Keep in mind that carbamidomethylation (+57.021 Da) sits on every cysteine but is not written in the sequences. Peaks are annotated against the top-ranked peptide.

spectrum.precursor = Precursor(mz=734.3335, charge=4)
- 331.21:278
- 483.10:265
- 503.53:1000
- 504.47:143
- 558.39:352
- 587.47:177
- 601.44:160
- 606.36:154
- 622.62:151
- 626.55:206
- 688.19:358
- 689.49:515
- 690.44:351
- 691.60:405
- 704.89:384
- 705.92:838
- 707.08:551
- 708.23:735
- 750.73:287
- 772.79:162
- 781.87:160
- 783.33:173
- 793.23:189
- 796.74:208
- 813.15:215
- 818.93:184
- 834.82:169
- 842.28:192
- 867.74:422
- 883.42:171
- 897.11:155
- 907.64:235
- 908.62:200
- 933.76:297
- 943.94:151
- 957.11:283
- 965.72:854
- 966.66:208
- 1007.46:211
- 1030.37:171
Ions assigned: 331.21 [y3] | 558.39 [y5] | 503.53 [y9(2+)] | 818.93 [y14(2+)] | 867.74 [y15(2+)] | 708.23 [y18(3+)] | 796.74 [y20(3+)] | 813.15 [b7] | 601.44 [b10(2+)] | 965.72 [b16(2+)] | 793.23 [b20(3+)] | 750.73 [y13(2+) or y19(3+)]
Assignment: N(+0.98)GNM(+15.99)NHKPQYPHSYEDFKGDVQPSK
P(correct): 0.65
Close rivals: NGN(+0.98)M(+15.99)NHKPQYPHSYEDFKGDVQPSK (confidence 0.15); NGNM(+15.99)N(+0.98)HKPQYPHSYEDFKGDVQPSK (confidence 0.15)
Neutral mass: 2933.305 Da

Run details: The analysed material came from Arabidopsis thaliana. Protease: trypsin. Tandem mass spectra were obtained on LTQ Orbitrap Velos. MS2 resolution: low (0.5 m/z tolerance).